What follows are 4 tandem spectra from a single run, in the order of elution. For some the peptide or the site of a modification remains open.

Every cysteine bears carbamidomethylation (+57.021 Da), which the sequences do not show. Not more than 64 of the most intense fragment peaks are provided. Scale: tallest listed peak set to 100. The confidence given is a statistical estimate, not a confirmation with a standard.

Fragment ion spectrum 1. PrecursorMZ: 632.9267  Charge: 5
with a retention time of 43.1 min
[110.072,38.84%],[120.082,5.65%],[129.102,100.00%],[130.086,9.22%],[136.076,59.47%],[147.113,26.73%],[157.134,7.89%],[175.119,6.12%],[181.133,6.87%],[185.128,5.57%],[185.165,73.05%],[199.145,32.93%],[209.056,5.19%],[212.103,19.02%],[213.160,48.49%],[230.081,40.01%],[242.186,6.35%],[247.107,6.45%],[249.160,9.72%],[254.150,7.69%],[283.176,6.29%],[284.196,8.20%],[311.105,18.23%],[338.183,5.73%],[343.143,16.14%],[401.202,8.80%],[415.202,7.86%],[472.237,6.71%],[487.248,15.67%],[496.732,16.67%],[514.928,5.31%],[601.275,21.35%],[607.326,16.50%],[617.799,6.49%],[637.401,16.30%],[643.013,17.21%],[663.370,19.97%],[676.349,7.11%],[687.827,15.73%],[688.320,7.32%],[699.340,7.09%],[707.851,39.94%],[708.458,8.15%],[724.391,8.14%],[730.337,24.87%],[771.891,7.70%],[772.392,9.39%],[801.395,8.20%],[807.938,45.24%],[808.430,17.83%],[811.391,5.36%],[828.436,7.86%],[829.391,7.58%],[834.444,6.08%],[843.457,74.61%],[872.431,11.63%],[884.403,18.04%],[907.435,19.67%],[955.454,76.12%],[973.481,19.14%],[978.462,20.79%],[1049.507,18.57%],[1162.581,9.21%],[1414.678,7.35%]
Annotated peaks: none
Suggested sequence: no confident match

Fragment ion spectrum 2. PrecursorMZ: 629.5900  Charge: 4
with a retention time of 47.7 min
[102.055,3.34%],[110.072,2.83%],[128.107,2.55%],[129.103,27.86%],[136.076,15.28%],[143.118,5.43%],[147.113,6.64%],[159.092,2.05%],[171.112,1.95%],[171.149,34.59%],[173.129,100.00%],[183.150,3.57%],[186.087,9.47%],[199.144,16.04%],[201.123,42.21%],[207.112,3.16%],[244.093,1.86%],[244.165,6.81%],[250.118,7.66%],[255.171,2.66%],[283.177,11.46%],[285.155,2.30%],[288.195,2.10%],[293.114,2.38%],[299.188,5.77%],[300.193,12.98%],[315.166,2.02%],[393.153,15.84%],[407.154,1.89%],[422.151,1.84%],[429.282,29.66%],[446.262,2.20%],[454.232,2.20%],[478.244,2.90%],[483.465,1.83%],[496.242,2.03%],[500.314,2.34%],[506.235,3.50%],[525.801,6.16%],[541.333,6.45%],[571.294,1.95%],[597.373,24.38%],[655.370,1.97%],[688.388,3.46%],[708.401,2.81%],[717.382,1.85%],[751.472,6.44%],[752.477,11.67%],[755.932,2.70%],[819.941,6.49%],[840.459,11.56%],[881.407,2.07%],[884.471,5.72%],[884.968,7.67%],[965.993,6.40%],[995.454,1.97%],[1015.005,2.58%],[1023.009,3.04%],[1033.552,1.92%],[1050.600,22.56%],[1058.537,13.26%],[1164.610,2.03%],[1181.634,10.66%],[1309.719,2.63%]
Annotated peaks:
* 147.113 = y1 +K
* 429.282 = y4 +PGK
* 500.314 = y5 +A
* 597.373 = y6 +P
* 299.188 = y6++
* 840.459 = y8 +NE
* 1050.600 = y10 +PI
* 525.801 = y10++
* 1181.634 = y11 +M
* 1309.719 = y12 +K
* 655.370 = y12++
* 819.941 = y15++ +ESI
* 884.471 = y16++ +E
* 965.993 = y17++ +Y
* 1023.009 = y18++ +N
* 1058.537 = y19++ +A
* 201.123 = b2 +SI
* 300.193 = b3 +V
* 129.103 = y1-H2O
* 708.401 = y7-H2O
* 1033.552 = y10-NH3
* 1164.610 = y11-NH3
* 173.129 = a2
* 143.118 = int VA-CO
* 171.112 = int VA
* 171.149 = int VV-CO
* 186.087 = int AN
* 199.144 = int VV
* 244.093 = int NE
* 283.177 = int PGK
* 285.155 = int VAN
* 293.114 = int YE
* 407.154 = int NYE
* 454.232 = int PINE
* 102.055 = E immonium
* 136.076 = Y immonium
* 884.968 = y16++ 13C
Suggested sequence: SIVVANYEESIKMPINEPAPGKK as its M+1 isotope (prob. 0.99)
Matched intensity: 81% | Protein: 4-hydroxyphenylpyruvate dioxygenase (HPD, P32754)

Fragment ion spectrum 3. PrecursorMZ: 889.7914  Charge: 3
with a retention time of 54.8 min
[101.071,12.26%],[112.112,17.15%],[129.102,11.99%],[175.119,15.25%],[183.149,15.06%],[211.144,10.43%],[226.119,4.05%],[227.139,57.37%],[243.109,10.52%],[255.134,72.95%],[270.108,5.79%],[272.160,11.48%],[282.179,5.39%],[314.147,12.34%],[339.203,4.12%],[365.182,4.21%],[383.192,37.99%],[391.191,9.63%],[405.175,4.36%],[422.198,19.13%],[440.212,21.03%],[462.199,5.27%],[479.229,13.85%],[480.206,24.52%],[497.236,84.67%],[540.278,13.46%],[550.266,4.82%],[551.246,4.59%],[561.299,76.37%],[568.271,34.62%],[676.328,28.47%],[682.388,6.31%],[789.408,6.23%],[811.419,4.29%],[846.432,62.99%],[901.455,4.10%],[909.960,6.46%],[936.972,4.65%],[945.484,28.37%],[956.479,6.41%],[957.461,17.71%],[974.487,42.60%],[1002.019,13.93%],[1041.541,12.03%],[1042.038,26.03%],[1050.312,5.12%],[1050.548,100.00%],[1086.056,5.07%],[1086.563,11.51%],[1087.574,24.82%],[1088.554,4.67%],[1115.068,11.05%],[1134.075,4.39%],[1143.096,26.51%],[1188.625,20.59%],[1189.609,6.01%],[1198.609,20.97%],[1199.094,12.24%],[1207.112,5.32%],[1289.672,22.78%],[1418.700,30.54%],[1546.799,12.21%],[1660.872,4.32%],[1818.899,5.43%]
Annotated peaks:
* 175.119 = y1 +R
* 391.191 = y3 +SE
* 561.299 = y5 +GL
* 676.328 = y6 +D
* 789.408 = y7 +L
* 846.432 = y8 +G
* 974.487 = y9 +Q
* 1087.574 = y10 +I
* 1188.625 = y11 +T
* 1289.672 = y12 +T
* 1418.700 = y13 +E
* 1546.799 = y14 +K
* 1660.872 = y15 +N
* 1818.899 = y17 +GT
* 909.960 = y17++
* 945.484 = y18++ +A
* 1002.019 = y19++ +L
* 1050.548 = y20++ +P
* 1086.056 = y21++ +A
* 1143.096 = y23++ +GG
* 1207.112 = y24++ +Q
* 255.134 = b2 +[Delta:H(2)C(2)]-LD
* 383.192 = b3 +Q
* 440.212 = b4 +G
* 497.236 = b5 +G
* 568.271 = b6 +A
* 956.479 = y9-H2O
* 957.461 = y9-NH3
* 901.455 = y17-NH3++
* 936.972 = y18-NH3++
* 1041.541 = y20-H2O++
* 1042.038 = y20-NH3++
* 1134.075 = y23-H2O++
* 1198.609 = y24-NH3++
* 365.182 = b3-H2O
* 422.198 = b4-H2O
* 479.229 = b5-H2O
* 480.206 = b5-NH3
* 550.266 = b6-H2O
* 551.246 = b6-NH3
* 112.112 = a1
* 227.139 = a2
* 540.278 = a6
* 183.149 = int PL-CO
* 211.144 = int PL
* 226.119 = int GAP
* 243.109 = int QGG
* 282.179 = int APL
* 314.147 = int QGGA
* 339.203 = int GAPL
* 101.071 = Q immonium
* 1086.563 = y21++ 13C
Suggested sequence: [Delta:H(2)C(2)]-LDQGGAPLAGTNKETTIQGLDGLSER (prob. 0.85); else something unlisted (prob. 0.15)
Matched intensity: 93% | Protein: Fructose-bisphosphate aldolase B (ALDOB, P05062)

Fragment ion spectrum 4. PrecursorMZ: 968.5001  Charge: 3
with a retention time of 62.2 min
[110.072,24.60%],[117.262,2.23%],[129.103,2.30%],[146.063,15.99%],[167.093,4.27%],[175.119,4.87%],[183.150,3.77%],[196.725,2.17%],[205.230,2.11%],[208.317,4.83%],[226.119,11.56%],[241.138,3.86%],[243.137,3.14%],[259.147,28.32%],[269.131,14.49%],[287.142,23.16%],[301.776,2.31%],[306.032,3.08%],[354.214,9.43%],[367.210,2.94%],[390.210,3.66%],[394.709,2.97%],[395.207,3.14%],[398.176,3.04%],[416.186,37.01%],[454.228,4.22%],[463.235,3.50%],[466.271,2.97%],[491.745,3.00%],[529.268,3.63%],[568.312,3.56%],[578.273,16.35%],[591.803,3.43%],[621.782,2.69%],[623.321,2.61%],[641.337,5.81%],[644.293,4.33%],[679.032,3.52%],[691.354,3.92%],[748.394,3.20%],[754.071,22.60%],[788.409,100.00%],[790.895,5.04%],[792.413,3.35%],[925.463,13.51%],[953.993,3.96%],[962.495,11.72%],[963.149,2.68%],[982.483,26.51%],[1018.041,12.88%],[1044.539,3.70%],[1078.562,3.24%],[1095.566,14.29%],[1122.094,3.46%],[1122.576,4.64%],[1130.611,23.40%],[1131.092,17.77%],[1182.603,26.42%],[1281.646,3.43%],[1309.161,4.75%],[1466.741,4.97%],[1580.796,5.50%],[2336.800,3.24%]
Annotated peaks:
* 175.119 = y1 +R
* 390.210 = y4 +SGA
* 578.273 = y6 +GM
* 691.354 = y7 +I
* 788.409 = y8 +P
* 394.709 = y8++
* 925.463 = y9 +H
* 463.235 = y9++
* 982.483 = y10 +G
* 491.745 = y10++
* 1095.566 = y11 +L
* 1182.603 = y12 +S
* 591.803 = y12++
* 641.337 = y13++ +V
* 1466.741 = y16 +GGA
* 1580.796 = y17 +N
* 790.895 = y17++
* 953.993 = y20++ +VNI
* 1018.041 = y21++ +K
* 1130.611 = y23++ +PQ
* 1309.161 = y26++ +EID
* 287.142 = b2 +[Acetyl]-ML
* 416.186 = b3 +E
* 529.268 = b4 +I
* 644.293 = b5 +D
* 454.228 = y9-H2O++
* 1122.094 = y23-NH3++
* 269.131 = b2-H2O
* 398.176 = b3-H2O
* 1078.562 = b9-H2O
* 146.063 = a1
* 259.147 = a2
* 962.495 = prec-H2O+++
* 226.119 = int PQ
* 354.214 = int PQK
* 110.072 = H immonium
Suggested sequence: [Acetyl]-MLEIDPQKVNINGGAVSLGHPIGMSGAR (prob. 0.90)
Matched intensity: 80% | Protein: Acetyl-CoA acetyltransferase, mitochondrial (ACAT1, P24752)

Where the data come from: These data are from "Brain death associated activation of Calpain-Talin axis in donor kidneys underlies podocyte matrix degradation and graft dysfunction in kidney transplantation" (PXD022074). The analysed material came from Homo sapiens. Sample conditions: run type: fraction series; material: kidney cortex biopsy, pooled; fraction: gel slice 15. enzyme=trypsin. Which instrument? Q Exactive HF.